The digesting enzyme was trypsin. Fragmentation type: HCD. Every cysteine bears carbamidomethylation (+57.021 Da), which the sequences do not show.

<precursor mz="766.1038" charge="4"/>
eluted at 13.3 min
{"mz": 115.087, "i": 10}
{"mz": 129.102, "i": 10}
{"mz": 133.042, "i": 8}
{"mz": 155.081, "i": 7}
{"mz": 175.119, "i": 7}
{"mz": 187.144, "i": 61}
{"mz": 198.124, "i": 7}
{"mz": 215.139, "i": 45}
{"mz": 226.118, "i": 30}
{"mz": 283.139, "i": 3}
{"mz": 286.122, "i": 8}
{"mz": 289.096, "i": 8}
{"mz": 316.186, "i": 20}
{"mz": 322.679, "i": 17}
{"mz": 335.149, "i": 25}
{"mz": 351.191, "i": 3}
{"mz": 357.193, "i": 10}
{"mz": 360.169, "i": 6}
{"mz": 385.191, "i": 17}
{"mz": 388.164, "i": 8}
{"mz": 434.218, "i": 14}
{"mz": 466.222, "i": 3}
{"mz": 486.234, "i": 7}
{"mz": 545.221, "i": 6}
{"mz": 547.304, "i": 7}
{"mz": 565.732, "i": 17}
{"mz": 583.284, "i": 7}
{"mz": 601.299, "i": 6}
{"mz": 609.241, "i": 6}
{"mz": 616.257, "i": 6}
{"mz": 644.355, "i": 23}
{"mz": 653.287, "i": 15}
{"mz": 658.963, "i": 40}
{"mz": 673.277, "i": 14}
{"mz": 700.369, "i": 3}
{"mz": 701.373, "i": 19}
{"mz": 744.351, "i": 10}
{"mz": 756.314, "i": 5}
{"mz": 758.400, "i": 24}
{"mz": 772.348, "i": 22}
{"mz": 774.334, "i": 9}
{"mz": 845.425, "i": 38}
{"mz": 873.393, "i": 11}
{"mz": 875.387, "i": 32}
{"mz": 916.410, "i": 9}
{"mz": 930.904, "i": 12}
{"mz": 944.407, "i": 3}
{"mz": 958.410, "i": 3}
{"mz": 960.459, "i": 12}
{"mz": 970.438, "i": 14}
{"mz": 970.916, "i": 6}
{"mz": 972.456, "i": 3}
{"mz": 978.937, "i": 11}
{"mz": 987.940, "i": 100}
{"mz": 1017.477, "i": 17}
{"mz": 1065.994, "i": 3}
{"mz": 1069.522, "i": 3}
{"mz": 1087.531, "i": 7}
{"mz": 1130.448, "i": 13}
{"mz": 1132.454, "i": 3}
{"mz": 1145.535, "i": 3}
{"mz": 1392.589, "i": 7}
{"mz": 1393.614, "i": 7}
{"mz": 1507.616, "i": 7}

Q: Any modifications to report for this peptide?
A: No modifications to list.

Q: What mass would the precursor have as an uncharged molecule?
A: 3060.386 Da, i.e. (m/z − 1.00728) × 4.

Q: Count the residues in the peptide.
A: It contains 30 residues.

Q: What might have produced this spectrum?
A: TITPGMVCAGVPQGGKDSCQGDSGGPLVCR, almost certain

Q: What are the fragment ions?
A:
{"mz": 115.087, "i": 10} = ?
{"mz": 129.102, "i": 10} = ?
{"mz": 133.042, "i": 8} = immonium C(cam)
{"mz": 155.081, "i": 7} = int PG
{"mz": 175.119, "i": 7} = y1
{"mz": 187.144, "i": 61} = a2
{"mz": 198.124, "i": 7} = int PQ-CO
{"mz": 215.139, "i": 45} = b2
{"mz": 226.118, "i": 30} = int PQ
{"mz": 283.139, "i": 3} = int PQG
{"mz": 286.122, "i": 8} = int PGM
{"mz": 289.096, "i": 8} = int CQ
{"mz": 316.186, "i": 20} = b3
{"mz": 322.679, "i": 17} = y5(2+)
{"mz": 335.149, "i": 25} = y2
{"mz": 351.191, "i": 3} = y6(2+)
{"mz": 357.193, "i": 10} = ?
{"mz": 360.169, "i": 6} = ?
{"mz": 385.191, "i": 17} = int PGMV
{"mz": 388.164, "i": 8} = int VCAG
{"mz": 434.218, "i": 14} = y3
{"mz": 466.222, "i": 3} = ?
{"mz": 486.234, "i": 7} = ?
{"mz": 545.221, "i": 6} = int PGMVC
{"mz": 547.304, "i": 7} = y4
{"mz": 565.732, "i": 17} = ?
{"mz": 583.284, "i": 7} = b6-H2O
{"mz": 601.299, "i": 6} = b6
{"mz": 609.241, "i": 6} = ?
{"mz": 616.257, "i": 6} = int PGMVCA
{"mz": 644.355, "i": 23} = y5
{"mz": 653.287, "i": 15} = y12(2+)
{"mz": 658.963, "i": 40} = y19(3+)
{"mz": 673.277, "i": 14} = ?
{"mz": 700.369, "i": 3} = b7
{"mz": 701.373, "i": 19} = y6
{"mz": 744.351, "i": 10} = ?
{"mz": 756.314, "i": 5} = ?
{"mz": 758.400, "i": 24} = y7
{"mz": 772.348, "i": 22} = ?
{"mz": 774.334, "i": 9} = ?
{"mz": 845.425, "i": 38} = y8
{"mz": 873.393, "i": 11} = ?
{"mz": 875.387, "i": 32} = y17(2+)
{"mz": 916.410, "i": 9} = ?
{"mz": 930.904, "i": 12} = y18-NH3(2+)
{"mz": 944.407, "i": 3} = ?
{"mz": 958.410, "i": 3} = ?
{"mz": 960.459, "i": 12} = y9
{"mz": 970.438, "i": 14} = b10-H2O
{"mz": 970.916, "i": 6} = ?
{"mz": 972.456, "i": 3} = ?
{"mz": 978.937, "i": 11} = y19-H2O(2+)
{"mz": 987.940, "i": 100} = y19(2+)
{"mz": 1017.477, "i": 17} = y10
{"mz": 1065.994, "i": 3} = y21(2+)
{"mz": 1069.522, "i": 3} = b11-H2O
{"mz": 1087.531, "i": 7} = b11
{"mz": 1130.448, "i": 13} = ?
{"mz": 1132.454, "i": 3} = ?
{"mz": 1145.535, "i": 3} = y11
{"mz": 1392.589, "i": 7} = y13
{"mz": 1393.614, "i": 7} = ?
{"mz": 1507.616, "i": 7} = y14

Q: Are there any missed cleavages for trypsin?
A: Yes; the enzyme missed 1, after K16.